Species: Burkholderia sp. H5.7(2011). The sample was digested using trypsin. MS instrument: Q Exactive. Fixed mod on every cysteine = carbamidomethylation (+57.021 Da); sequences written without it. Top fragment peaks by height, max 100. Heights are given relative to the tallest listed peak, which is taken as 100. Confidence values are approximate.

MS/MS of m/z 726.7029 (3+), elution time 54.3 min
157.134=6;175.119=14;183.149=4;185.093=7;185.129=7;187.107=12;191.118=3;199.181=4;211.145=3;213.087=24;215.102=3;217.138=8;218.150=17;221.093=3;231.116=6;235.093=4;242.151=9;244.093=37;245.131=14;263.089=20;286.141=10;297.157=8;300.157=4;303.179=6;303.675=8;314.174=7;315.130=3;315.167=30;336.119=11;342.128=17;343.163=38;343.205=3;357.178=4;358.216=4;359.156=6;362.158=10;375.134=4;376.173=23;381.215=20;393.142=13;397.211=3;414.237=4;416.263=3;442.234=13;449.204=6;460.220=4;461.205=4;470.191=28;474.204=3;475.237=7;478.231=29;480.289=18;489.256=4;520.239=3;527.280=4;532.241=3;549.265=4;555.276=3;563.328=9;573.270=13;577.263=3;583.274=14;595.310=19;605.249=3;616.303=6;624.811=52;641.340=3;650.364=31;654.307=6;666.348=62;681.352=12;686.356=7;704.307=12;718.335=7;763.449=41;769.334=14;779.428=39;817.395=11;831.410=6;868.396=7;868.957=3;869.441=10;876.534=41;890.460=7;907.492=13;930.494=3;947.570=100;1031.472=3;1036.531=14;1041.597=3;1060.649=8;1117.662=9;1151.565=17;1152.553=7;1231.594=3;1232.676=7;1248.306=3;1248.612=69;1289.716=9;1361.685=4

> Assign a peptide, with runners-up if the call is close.
GADVVMMLLPDEQIADVYAK
Conf.: 0.99

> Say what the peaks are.
y2 218.150; b3 244.093; internal-ADV 286.141; internal-IAD 300.157; internal-DVV 314.174; a4 315.167; internal-PDE 342.128; b4 343.163; internal-MLL 358.216; internal-VMM 362.158; internal-MML 376.173; y3 381.215; a5 414.237; b5 442.234; internal-ADVY 449.204; internal-PDEQ 470.191; y4 480.289; internal-MMLL 489.256; b6 573.270; internal-PDEQI 583.274; y5 595.310; y11-NH3 2+ 616.303; y11 2+ 624.811; internal-PDEQIA 654.307; y6 666.348; y12 2+ 681.352; b7 704.307; y7 779.428; b8 817.395; y8-NH3 890.460; y8 907.492; y9 1036.531; y10 1151.565; y11-NH3 1231.594; y11 1248.612; y12 1361.685
Probable second peptide in the scan: YGDGLALLSFLQR (2+), giving y1 175.119; b2 221.093; y2 303.179; b3 336.119; b4 393.142; y3 416.263; y4 563.328; b6 577.263; y5 650.364; y6 763.449; y7 876.534; y8 947.570; y9 1060.649; y12 1289.716